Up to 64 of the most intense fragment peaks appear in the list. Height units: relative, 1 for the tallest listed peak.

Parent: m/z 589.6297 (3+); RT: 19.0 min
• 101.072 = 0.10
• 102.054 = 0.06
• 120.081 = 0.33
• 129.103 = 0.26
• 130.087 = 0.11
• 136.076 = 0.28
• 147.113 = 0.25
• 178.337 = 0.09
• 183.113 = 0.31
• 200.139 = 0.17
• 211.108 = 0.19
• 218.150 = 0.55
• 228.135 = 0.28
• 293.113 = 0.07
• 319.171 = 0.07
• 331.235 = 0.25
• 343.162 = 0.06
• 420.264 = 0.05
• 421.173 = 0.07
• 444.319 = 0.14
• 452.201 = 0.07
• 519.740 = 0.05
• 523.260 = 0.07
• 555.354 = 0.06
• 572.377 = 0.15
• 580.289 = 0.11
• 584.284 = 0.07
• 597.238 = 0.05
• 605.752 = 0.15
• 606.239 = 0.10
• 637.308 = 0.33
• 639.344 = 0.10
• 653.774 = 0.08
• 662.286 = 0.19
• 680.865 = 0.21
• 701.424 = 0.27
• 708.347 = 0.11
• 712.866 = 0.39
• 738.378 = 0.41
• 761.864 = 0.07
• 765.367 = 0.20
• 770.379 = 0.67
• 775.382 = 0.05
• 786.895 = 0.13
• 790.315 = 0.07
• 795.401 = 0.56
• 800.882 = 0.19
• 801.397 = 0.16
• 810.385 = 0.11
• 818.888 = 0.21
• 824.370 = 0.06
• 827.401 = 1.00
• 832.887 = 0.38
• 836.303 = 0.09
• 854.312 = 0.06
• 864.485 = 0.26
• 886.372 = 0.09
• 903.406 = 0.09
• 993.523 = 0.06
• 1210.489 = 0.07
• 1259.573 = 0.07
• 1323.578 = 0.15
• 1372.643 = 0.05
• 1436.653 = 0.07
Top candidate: LNDM(+15.99)RQEYEQLIAK
Certainty: 0.99
Competing matches: none found
PTMs: oxidation on M4
Formula: C75H123N21O26S
Calculated mass: 1765.8669 Da
Error: +0.2 ppm
Intensity explained: 70%
Source protein: Keratin, type I cytoskeletal 9 (KRT9, P35527)
Location: 323-336
Protein's organism: Homo sapiens
Precursor neutral mass: 1765.867 Da
Order not shown by the fragments: R5-Q6
Interpreted peaks:
• 101.072 = 0.10 "imm. Q"
• 102.054 = 0.06 "imm. E"
• 120.081 = 0.33 "unknown"
• 129.103 = 0.26 "y1-H2O"
• 130.087 = 0.11 "y1-NH3"
• 136.076 = 0.28 "imm. Y"
• 147.113 = 0.25 "y1"
• 178.337 = 0.09 "unknown"
• 183.113 = 0.31 "unknown"
• 200.139 = 0.17 "a2"
• 211.108 = 0.19 "b2-NH3"
• 218.150 = 0.55 "y2"
• 228.135 = 0.28 "b2"
• 293.113 = 0.07 "internal EY"
• 319.171 = 0.07 "unknown"
• 331.235 = 0.25 "y3"
• 343.162 = 0.06 "b3"
• 420.264 = 0.05 "unknown"
• 421.173 = 0.07 "internal QEY"
• 444.319 = 0.14 "y4"
• 452.201 = 0.07 "b7++"
• 519.740 = 0.05 "unknown"
• 523.260 = 0.07 "unknown"
• 555.354 = 0.06 "y5-NH3"
• 572.377 = 0.15 "y5"
• 580.289 = 0.11 "unknown"
• 584.284 = 0.07 "unknown"
• 597.238 = 0.05 "unknown"
• 605.752 = 0.15 "unknown"
• 606.239 = 0.10 "unknown"
• 637.308 = 0.33 "unknown"
• 639.344 = 0.10 "y10++"
• 653.774 = 0.08 "b10-NH3++"
• 662.286 = 0.19 "b10++"
• 680.865 = 0.21 "y11-CH4SO++"
• 701.424 = 0.27 "y6"
• 708.347 = 0.11 "unknown"
• 712.866 = 0.39 "y11++"
• 738.378 = 0.41 "y12-CH4SO++"
• 761.864 = 0.07 "y12-NH3++"
• 765.367 = 0.20 "unknown"
• 770.379 = 0.67 "y12++"
• 775.382 = 0.05 "unknown"
• 786.895 = 0.13 "unknown"
• 790.315 = 0.07 "unknown"
• 795.401 = 0.56 "y13-CH4SO++"
• 800.882 = 0.19 "unknown"
• 801.397 = 0.16 "unknown"
• 810.385 = 0.11 "unknown"
• 818.888 = 0.21 "y13-NH3++"
• 824.370 = 0.06 "unknown"
• 827.401 = 1.00 "y13++"
• 832.887 = 0.38 "unknown"
• 836.303 = 0.09 "unknown"
• 854.312 = 0.06 "unknown"
• 864.485 = 0.26 "y7"
• 886.372 = 0.09 "b7-NH3"
• 903.406 = 0.09 "b7"
• 993.523 = 0.06 "y8"
• 1210.489 = 0.07 "unknown"
• 1259.573 = 0.07 "b10-CH4SO"
• 1323.578 = 0.15 "b10"
• 1372.643 = 0.05 "unknown"
• 1436.653 = 0.07 "b11"

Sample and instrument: The origin of the sample is Homo sapiens. The study assesses protamine isoforms and post-translational modifications in human sperm to find how they differ in infertile men with reduced sperm motility or low sperm count. Sperm from fertile normozoospermic men, infertile asthenozoospermic men and infertile oligoasthenoteratozoospermic men were analysed by top-down and bottom-up LC-MS. These bottom-up runs digest gel-isolated protamine bands with trypsin, chymotrypsin or elastase. Conditions of this sample: material: sperm; extract: acid-extracted protamines, gel bands of protamine 1 and 2. Digestion: trypsin. The peptides were measured on Orbitrap Fusion Lumos.